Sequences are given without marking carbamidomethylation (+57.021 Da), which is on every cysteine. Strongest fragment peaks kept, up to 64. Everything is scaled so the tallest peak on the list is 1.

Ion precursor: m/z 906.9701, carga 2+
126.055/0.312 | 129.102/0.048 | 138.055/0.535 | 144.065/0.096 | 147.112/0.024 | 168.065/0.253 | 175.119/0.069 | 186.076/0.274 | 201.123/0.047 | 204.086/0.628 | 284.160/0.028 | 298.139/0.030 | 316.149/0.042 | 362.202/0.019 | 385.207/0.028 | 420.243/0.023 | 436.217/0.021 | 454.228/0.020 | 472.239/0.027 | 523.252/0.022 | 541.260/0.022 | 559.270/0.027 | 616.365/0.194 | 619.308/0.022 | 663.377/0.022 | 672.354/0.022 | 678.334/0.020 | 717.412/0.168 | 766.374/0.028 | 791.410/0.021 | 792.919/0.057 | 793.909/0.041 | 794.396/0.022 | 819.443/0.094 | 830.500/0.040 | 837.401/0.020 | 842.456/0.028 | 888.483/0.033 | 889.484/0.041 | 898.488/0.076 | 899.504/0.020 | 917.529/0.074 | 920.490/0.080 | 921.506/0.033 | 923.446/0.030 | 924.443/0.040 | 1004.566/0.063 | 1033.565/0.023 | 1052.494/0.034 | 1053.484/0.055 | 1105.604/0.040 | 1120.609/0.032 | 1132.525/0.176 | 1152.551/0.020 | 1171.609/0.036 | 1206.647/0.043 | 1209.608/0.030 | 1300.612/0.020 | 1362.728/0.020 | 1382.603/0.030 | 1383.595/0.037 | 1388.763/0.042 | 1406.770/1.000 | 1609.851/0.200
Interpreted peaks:
y1-H2O 129.102
oxonium HexNAc fragment 138.055
oxonium HexNAc fragment 144.065
y1 147.112
oxonium HexNAc-2H2O 168.065
oxonium HexNAc-H2O 186.076
b2 201.123
oxonium HexNAc 204.086
b3-H2O 284.160
b4-H2O 385.207
y4 420.243
b5-H2O 472.239
b6-H2O 559.270
y6 616.365
b7-H2O 672.354
y7 717.412
b8 791.410
y8 830.500
y9-H2O 899.504
y9 917.529
y10 1004.566
y11 1105.604
b12-H2O 1171.609
y12 1206.647
Y0 1406.770
Y1 1609.851
Candidates: {"ISTTSSITPVTTAK and O-linked sugar of composition HexNAc2 (+406.159 Da), position not fixed by the fragments": "90%"}
Observed mass: 1811.926 Da

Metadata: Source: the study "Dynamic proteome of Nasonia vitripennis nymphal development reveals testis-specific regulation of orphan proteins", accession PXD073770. The sample originates from Nasonia vitripennis. Digestion protease: trypsin. The mass spectrometer was Q Exactive HF.